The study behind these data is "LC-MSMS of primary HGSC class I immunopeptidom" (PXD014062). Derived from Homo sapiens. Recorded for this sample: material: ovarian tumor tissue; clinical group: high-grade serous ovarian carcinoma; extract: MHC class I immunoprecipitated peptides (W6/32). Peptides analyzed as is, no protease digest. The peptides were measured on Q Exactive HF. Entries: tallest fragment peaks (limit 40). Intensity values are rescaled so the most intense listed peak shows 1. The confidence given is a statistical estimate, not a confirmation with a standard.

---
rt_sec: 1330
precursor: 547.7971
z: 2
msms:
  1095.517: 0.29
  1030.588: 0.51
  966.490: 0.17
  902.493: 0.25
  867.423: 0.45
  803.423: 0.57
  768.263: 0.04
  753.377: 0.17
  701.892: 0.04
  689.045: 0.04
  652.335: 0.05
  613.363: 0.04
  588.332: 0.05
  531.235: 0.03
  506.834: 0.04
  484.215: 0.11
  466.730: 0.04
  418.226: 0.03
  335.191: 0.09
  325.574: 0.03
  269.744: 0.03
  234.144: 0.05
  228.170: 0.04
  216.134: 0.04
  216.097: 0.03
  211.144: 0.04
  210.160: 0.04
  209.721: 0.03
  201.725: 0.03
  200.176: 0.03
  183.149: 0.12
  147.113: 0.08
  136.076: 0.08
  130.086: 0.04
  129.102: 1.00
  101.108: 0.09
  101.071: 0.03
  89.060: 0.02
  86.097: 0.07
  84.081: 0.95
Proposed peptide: KVNTGLM[+15.9949]TSK [99%]
PTMs: oxidation on M7; Share of listed intensity explained: 74%; Cleavages seen: 8 of 9; Organism: Homo sapiens; Neutral mass: 1093.580 Da; Order not shown by the fragments: G5-L6
Peak assignments:
imm K-NH3	84.081
imm L/I	86.097
a1	101.108
y1-H2O	129.102
y1-NH3	130.086
y1	147.113
a2	200.176
b2-H2O	210.160
b2-NH3	211.144
y2-H2O	216.134
b2	228.170
y2	234.144
y3	335.191
y4-CH4SO	418.226
y6-CH4SO	588.332
b6	613.363
y6	652.335
y7	753.377
y8-CH4SO	803.423
y8	867.423
y9-CH4SO	902.493
y9	966.490